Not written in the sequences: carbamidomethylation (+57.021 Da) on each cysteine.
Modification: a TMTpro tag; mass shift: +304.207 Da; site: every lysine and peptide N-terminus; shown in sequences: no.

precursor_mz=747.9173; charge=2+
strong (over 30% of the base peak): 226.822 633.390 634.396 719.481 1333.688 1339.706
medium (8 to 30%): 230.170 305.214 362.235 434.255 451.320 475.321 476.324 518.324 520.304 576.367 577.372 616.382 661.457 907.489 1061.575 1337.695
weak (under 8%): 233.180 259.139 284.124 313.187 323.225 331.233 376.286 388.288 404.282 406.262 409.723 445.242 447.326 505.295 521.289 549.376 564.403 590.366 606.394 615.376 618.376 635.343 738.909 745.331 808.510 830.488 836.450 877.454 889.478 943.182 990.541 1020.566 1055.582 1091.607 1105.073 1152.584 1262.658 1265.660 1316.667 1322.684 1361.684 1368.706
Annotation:
- y8, 877.454
- y9 +L, 990.541
- y10 +A, 1061.575
- b1 +E, 434.255
- b2 +A, 505.295
- b3 +L, 618.376
- b5 +MS, 836.450
- b6 +A, 907.489
- b7 +L, 1020.566
- b8 +A, 1091.607
- y2-NH3, 259.139
- b6-H2O, 889.478
- a1, 406.262
- precursor-H2O^2+, 738.909
- tag ion, 305.214
Assignment: EALMSALAQTR
Confidence: highly likely, 90%
Explained intensity: 14%
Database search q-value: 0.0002
Neutral mass: 1493.820 Da
Order not shown by the fragments: M4-S5, Q9-R11

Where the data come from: Protease for the digest: trypsin. Acquisition was done on Orbitrap Fusion Lumos.